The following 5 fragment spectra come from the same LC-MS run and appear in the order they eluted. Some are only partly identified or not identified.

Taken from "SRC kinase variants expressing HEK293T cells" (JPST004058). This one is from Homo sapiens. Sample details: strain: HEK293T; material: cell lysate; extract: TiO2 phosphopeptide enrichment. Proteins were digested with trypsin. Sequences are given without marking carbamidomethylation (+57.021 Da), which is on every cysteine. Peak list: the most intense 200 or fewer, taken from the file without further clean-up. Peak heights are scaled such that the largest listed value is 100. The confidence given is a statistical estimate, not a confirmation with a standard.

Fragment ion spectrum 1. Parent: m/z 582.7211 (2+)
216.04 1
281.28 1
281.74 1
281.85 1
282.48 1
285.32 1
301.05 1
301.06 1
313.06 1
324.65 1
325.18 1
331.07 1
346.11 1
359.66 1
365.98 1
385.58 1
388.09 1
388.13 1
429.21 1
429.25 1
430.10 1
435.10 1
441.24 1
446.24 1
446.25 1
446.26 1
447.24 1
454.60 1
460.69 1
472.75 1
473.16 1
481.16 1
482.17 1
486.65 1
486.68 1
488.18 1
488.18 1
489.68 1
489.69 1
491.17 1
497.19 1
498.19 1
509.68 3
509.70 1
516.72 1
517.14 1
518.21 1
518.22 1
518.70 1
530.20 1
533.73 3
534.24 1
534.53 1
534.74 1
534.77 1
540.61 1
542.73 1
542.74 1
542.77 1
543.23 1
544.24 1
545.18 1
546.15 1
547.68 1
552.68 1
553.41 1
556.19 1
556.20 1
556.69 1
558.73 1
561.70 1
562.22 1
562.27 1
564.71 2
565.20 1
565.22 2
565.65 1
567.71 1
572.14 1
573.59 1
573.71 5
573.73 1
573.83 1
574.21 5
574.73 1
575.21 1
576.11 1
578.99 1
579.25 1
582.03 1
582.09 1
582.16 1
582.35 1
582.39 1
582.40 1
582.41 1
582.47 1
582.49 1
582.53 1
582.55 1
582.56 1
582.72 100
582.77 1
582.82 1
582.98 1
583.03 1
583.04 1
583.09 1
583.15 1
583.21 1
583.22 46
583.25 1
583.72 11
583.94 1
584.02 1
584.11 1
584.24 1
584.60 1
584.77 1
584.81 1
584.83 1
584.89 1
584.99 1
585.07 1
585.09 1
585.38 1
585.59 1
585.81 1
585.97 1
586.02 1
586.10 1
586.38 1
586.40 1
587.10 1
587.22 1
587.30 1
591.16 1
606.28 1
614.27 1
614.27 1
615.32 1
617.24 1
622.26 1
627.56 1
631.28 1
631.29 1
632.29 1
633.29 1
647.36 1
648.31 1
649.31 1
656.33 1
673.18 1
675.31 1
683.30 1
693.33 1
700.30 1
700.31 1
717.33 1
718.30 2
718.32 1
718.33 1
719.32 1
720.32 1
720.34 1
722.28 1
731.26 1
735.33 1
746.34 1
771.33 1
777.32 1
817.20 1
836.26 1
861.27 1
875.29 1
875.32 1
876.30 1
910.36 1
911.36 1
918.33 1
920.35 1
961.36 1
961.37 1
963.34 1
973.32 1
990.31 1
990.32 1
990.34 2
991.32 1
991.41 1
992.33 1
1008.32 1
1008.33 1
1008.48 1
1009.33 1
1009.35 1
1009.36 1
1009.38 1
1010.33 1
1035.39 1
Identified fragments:
446.25 y3 +RDR
648.31 y5 +SD
324.65 y5(2+)
735.33 y6 +S
489.69 y7(2+) +Y[+79.9663]
1035.39 y8 +G
518.21 y8(2+)
430.10 b3 +[+42.0106]-SGY[+79.9663]
517.14 b4 +S
875.29 b7 +SDR
990.32 b8 +D
429.21 y3-17
544.24 y4-17
631.28 y5-17
717.33 y6-18
718.32 y6-17
359.66 y6-17(2+)
961.36 y7-17
509.68 y8-17(2+)
486.65 b8-18(2+)
533.73 precursor-98(2+)
573.71 precursor-18(2+)
582.72 precursor(2+)
534.24 precursor-98(2+)+i
574.21 precursor-18(2+)+i
632.29 y5-17+i
633.29 y5-17+2i
649.31 y5+i
719.32 y6-17+i
720.32 y6-17+2i
876.30 b7+i
991.32 b8+i
Best candidate: [+42.0106]-SGY[+79.9663]SSDRDR
Conf.: very strong

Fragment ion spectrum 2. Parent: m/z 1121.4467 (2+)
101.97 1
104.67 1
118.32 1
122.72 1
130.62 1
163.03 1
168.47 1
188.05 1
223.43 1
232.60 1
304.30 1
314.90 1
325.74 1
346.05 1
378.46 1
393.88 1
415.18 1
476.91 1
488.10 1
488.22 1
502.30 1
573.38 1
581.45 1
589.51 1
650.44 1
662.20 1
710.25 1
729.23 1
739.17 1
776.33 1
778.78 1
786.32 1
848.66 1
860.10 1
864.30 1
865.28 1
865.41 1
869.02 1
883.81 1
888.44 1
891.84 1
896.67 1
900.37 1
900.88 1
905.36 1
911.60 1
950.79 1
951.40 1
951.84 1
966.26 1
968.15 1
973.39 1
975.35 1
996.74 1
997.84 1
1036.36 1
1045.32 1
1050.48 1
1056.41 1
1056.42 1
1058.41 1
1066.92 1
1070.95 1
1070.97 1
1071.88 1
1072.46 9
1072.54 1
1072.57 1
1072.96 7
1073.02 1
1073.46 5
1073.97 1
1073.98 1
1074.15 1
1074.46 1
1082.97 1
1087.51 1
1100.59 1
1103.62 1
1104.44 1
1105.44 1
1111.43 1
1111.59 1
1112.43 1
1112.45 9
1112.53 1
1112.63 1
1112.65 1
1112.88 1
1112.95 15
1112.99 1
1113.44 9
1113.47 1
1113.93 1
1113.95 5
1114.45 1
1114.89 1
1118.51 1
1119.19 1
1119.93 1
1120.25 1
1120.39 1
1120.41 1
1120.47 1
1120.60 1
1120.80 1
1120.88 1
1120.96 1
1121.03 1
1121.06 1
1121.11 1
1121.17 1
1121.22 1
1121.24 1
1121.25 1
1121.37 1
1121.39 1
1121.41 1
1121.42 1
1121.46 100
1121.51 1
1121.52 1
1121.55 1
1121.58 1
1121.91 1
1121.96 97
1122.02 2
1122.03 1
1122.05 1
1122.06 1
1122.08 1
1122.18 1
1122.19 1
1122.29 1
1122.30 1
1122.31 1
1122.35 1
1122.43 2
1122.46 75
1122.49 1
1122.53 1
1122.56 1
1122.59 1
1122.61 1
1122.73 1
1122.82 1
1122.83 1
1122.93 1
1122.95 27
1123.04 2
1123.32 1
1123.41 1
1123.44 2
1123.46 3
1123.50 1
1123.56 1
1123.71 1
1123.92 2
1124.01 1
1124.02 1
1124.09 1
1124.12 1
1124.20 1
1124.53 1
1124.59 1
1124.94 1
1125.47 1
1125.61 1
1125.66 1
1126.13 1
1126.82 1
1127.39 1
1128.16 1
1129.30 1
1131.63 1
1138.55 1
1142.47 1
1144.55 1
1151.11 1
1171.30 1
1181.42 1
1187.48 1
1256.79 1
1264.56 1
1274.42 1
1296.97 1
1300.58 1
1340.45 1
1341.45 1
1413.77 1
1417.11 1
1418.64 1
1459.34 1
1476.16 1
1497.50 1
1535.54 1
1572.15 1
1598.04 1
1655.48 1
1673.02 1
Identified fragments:
888.44 y8
1142.47 y10 +SS[+79.9663]
900.37 b8
1187.48 b11 +AES
1072.46 precursor-98(2+)
1112.45 precursor-18(2+)
1112.95 precursor-17(2+)
1072.96 precursor-98(2+)+i
1073.46 precursor-98(2+)+2i
1073.97 precursor-98(2+)+3i
1113.44 precursor-17(2+)+i
1113.95 precursor-17(2+)+2i
1114.45 precursor-17(2+)+3i
Best candidate: QAHDLS[+79.9663]PAAESS[+79.9663]STFSFSGR
Conf.: very weak
Also possible: QAHDLS[+79.9663]PAAESSSTFSFS[+79.9663]GR [very weak]; QAHDLS[+79.9663]PAAESSSTFS[+79.9663]FSGR [very weak]; QAHDLS[+79.9663]PAAES[+79.9663]SSTFSFSGR [very weak]
Localization is not certain.

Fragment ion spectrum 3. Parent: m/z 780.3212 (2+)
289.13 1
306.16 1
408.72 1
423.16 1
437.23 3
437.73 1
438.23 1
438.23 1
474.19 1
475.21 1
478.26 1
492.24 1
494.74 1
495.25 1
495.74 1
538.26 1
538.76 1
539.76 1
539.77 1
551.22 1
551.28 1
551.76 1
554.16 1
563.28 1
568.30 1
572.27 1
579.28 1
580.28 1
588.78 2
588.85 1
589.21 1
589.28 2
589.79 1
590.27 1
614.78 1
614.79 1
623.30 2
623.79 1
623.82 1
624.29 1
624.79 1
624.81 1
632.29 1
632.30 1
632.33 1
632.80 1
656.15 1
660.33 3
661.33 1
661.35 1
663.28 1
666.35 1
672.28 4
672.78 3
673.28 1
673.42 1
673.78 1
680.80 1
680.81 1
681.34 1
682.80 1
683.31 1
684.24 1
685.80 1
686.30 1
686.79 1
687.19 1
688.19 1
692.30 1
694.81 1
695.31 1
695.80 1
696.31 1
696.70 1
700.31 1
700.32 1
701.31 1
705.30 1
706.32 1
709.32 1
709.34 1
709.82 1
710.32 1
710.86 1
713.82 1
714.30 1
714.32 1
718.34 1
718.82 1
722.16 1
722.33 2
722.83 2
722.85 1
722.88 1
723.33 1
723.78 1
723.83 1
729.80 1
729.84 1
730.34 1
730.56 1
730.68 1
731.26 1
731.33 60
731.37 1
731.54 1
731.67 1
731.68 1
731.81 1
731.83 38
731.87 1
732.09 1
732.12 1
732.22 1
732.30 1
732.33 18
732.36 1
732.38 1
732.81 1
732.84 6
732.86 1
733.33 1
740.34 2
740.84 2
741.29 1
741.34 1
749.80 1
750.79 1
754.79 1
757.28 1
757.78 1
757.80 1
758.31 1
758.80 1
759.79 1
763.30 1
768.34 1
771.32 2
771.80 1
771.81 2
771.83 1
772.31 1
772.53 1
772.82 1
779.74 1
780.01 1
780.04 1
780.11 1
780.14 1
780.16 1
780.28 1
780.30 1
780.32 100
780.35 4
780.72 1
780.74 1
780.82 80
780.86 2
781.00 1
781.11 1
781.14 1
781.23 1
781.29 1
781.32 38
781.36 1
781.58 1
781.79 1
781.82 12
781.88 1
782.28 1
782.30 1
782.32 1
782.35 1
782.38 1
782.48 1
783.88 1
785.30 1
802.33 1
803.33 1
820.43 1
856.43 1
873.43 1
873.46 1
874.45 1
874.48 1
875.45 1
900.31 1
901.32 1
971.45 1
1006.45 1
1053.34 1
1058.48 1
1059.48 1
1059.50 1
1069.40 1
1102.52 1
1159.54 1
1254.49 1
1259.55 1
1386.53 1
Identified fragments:
492.24 y3 +WMR
563.28 y4 +A
660.33 y5 +P
408.72 y6(2+) +R
873.46 y7 +G
437.23 y7(2+)
494.74 y8(2+) +D
538.26 y9(2+) +S
588.78 y10(2+) +T
672.28 y11(2+) +S[+79.9663]
687.19 b6
900.31 b8 +GR
1254.49 b11 +PAW
289.13 y2-17
475.21 y3-17
856.43 y7-17
971.45 y8-17
1058.48 y9-17
623.30 y11-98(2+)
663.28 y11-18(2+)
680.81 y12-98(2+)
474.19 b5-98
589.21 b6-98
802.33 b8-98
731.33 precursor-98(2+)
771.32 precursor-18(2+)
780.32 precursor(2+)
437.73 y7(2+)+i
438.23 y7(2+)+2i
538.76 y9(2+)+i
589.28 y10(2+)+i
589.79 y10(2+)+2i
623.79 y11-98(2+)+i
624.29 y11-98(2+)+2i
624.79 y11-98(2+)+3i
661.33 y5+i
672.78 y11(2+)+i
673.28 y11(2+)+2i
673.78 y11(2+)+3i
688.19 b6+i
771.81 precursor-18(2+)+i
772.31 precursor-18(2+)+2i
772.82 precursor-18(2+)+3i
803.33 b8-98+i
901.32 b8+i
1059.48 y9-17+i
Best candidate: TDS[+79.9663]TSDGRPAWMR
Conf.: strong

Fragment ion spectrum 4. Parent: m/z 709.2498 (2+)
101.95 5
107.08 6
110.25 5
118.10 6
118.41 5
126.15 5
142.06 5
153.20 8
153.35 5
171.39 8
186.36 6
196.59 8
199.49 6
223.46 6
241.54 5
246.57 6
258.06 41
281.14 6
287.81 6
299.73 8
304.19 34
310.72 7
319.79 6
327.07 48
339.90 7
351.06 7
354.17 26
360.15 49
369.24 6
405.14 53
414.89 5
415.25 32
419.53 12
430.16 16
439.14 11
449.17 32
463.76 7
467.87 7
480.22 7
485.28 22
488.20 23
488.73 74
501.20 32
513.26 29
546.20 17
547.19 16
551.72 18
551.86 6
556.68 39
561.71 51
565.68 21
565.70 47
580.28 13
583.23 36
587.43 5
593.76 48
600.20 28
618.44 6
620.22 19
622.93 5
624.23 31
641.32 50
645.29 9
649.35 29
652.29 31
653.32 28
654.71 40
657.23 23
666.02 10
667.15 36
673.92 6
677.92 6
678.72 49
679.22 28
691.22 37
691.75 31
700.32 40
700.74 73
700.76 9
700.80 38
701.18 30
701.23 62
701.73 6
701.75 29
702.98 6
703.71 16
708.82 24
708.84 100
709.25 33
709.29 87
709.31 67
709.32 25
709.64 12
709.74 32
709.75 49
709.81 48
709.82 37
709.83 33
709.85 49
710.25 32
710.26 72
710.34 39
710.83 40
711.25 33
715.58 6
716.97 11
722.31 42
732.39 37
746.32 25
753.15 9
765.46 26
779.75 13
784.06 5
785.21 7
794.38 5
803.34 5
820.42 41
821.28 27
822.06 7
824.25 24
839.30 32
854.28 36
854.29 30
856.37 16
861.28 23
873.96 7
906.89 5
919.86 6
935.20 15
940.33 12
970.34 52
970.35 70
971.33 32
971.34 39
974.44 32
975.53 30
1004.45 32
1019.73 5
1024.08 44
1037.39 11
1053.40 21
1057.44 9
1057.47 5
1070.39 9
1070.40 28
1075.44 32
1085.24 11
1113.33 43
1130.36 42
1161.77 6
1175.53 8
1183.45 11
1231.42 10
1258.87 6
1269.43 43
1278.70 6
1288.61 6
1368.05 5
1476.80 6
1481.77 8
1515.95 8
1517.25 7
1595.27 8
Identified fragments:
547.19 y3 +Y[+79.9663]ER
839.30 y5 +EY
970.34 y6 +M
1130.36 y7 +C
565.68 y7(2+)
1231.42 y8 +T
821.28 y5-18
1113.33 y7-17
556.68 y7-18(2+)
430.16 b3-18
700.74 precursor-17(2+)
709.25 precursor(2+)
971.34 y6+i
Best candidate: WTCMEYY[+79.9663]ER
Conf.: strong

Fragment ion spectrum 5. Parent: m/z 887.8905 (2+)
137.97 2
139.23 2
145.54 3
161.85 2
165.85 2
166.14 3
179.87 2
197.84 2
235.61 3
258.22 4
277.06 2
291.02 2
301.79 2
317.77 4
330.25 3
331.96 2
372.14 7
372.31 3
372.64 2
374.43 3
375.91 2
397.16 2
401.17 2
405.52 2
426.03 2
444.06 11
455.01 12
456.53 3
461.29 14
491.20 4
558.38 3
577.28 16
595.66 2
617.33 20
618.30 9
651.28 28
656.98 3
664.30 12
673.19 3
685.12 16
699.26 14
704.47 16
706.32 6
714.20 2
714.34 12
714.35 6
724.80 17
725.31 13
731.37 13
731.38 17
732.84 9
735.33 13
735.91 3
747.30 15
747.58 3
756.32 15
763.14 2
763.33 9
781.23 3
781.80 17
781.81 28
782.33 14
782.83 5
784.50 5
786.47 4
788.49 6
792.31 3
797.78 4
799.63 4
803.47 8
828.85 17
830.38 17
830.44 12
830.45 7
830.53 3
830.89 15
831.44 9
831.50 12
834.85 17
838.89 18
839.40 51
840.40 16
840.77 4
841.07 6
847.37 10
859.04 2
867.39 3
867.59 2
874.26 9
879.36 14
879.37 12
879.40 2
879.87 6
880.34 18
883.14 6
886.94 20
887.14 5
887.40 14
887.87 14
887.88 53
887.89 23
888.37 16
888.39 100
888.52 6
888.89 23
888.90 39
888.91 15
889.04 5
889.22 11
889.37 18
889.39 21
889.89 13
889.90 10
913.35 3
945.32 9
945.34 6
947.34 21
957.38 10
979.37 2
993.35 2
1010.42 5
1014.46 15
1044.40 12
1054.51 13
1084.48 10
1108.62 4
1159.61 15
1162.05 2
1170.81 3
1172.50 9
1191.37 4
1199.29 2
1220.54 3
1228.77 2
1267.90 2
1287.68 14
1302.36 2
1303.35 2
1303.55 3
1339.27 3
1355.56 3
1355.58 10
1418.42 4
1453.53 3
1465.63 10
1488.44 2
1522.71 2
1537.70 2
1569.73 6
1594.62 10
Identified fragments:
945.34 y7
1044.40 y8 +V
781.81 y12(2+)
617.33 b5
731.37 b6 +N
830.44 b7 +V
847.37 y7-98
732.84 y12-98(2+)
714.35 b6-17
838.89 precursor-98(2+)
879.37 precursor-17(2+)
887.89 precursor(2+)
879.87 precursor-17(2+)+i
Best candidate: VIFQENVSDENS[+79.9663]WK
Conf.: moderate
Also possible: VIFQENVS[+79.9663]DENSWK [very weak]
Localization is not certain.